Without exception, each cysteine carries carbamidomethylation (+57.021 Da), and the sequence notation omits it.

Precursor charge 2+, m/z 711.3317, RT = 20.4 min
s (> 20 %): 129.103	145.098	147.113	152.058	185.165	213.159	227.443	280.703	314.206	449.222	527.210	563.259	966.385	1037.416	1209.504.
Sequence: LVTAADCQNACAK (confidence 0.99)
Modified residues: only the fixed ones
Matched intensity: 76%
Bonds covered: 7 of 12
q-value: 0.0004
Stretches of unproven order: L1-V2, D6-Q8, A10-A12
Peak annotations: 129.103: y1-H2O+; 147.113: y1+; 185.165: a2+; 213.159: b2+; 314.206: b3+; 449.222: y4+; 563.259: y5+; 966.385: y8+; 1037.416: y9+; 1209.504: y11+

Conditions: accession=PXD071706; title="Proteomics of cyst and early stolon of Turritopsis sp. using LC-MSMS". Sample details: organism: Turritopsis sp; material: early stolon; treatment: mechanical injury. Peptides were produced with trypsin as the protease. Spectra from LTQ Orbitrap, fragmentation method HCD.